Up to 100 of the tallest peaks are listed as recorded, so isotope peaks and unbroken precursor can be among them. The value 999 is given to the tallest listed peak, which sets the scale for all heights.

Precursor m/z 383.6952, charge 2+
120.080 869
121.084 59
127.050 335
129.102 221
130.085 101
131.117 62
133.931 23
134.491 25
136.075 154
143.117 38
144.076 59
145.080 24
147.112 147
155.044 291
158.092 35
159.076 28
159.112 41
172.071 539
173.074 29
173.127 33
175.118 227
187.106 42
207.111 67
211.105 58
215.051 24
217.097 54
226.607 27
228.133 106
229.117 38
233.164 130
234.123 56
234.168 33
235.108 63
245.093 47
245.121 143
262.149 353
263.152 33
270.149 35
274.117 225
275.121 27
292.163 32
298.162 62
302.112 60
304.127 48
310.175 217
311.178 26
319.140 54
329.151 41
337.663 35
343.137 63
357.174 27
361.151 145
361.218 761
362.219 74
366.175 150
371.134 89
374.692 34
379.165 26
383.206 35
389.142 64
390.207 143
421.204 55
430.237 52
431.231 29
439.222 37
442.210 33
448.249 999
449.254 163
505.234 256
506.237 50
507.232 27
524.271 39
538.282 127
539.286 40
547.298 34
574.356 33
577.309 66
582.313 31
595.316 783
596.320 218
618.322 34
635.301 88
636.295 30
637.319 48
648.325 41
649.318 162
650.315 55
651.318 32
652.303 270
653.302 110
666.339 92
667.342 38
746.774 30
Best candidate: GNFSVSR
Estimated probability: 0.99
Chemical formula: C32H51N11O11; Cleavages seen: 5 of 6; Taxon: Caenorhabditis elegans; Residues the ladder does not order: G1-N2
Peak labels:
ion	m/z
Imm-F	120.08
Imm-F+i	121.08
a2	144.08
b2-NH3	155.04
y1-NH3	158.09
int. SV-CO	159.11
b2	172.07
b2+i	173.07
y1	175.12
int. SV	187.11
int. FS-CO	207.11
int. FS-H2O	217.10
int. FS	235.11
y2-NH3	245.12
y2	262.15
y2+i	263.15
y5²⁺	298.16
b3-NH3	302.11
b3	319.14
y3	361.22
y3+i	362.22
precursor-H2O²⁺	374.69
b4-NH3	389.14
int. FSVS	421.20
y4-H2O	430.24
y4	448.25
y4+i	449.25
b5	505.23
b5+i	506.24
y5-H2O	577.31
y5	595.32
y5+i	596.32

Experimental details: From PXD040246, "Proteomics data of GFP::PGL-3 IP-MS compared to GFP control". The sample was taken from Caenorhabditis elegans. Recorded for this sample: material: embryos; treatment: heat stress (26 °C); extract: GFP-Trap immunoprecipitation. Digestion enzyme: trypsin. Acquired on Orbitrap Exploris 480 with HCD.